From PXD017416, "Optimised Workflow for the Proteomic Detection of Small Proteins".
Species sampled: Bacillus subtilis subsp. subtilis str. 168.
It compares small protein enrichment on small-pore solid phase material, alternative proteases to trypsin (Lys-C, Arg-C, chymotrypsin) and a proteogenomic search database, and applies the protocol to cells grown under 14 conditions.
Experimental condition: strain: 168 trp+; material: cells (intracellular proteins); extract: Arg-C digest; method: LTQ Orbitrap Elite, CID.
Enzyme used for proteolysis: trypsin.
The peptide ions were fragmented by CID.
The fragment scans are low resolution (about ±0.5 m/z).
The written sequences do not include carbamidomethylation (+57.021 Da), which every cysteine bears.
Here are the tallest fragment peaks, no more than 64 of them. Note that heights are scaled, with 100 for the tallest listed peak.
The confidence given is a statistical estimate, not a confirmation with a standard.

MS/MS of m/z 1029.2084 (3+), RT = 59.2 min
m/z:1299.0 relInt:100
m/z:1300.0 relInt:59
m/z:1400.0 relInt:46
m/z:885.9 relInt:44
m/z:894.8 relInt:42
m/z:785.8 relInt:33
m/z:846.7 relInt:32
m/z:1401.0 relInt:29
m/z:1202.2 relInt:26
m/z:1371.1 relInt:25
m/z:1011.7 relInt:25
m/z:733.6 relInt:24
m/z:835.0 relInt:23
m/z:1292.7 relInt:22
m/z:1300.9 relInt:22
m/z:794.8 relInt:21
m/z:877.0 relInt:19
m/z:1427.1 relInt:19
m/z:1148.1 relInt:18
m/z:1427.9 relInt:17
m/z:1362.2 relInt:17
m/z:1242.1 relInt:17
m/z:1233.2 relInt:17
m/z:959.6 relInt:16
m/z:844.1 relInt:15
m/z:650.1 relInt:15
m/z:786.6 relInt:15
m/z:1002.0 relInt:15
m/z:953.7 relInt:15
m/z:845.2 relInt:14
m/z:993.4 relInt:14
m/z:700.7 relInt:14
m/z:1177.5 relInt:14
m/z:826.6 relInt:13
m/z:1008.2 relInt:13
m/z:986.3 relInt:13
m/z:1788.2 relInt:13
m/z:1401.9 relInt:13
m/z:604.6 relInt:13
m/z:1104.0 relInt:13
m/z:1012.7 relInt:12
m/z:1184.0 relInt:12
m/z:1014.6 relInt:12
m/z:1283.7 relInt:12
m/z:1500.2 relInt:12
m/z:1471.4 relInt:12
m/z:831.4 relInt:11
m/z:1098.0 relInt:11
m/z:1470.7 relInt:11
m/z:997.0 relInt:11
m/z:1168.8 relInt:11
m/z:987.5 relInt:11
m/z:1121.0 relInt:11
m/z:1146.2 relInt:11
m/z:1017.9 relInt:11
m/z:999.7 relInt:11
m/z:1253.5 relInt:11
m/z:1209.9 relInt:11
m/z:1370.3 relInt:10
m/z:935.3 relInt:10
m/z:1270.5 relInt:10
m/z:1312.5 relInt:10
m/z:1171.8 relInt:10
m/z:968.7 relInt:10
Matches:
  VVNLDKLNGFAEGTEVTPELLLETGVISK | 99%
PTMs: none | Chemical formula: C138H229N33O46 | Theoretical neutral mass: 3084.6594 Da | Mass error: -18.2 ppm | Matched intensity: 49% | Bond coverage: 12 of 28 | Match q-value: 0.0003 | Taxon: Bacillus subtilis | Peptide ends: one end was not made by the enzyme | Order not shown by the fragments: V1-G9, F10-A11, E12-E15, P18-L21, G25-V26
Annotation:
y6 604.6
y12++ 650.1
y13++ 700.7
y7 733.6
b15-H2O++ 785.8
b15++ 794.8
b16++ 844.1
y8 846.7
b17++ 894.8
b9 953.7
b21++ 1121.0
b11 1171.8
b22++ 1177.5
b23++ 1242.1
b24++ 1292.7
y12 1299.0
y12 isotope 1300.0
b26++ 1370.3
y13 1400.0
y13 isotope 1401.0
b27++ 1427.1
b28++ 1470.7
b17 1788.2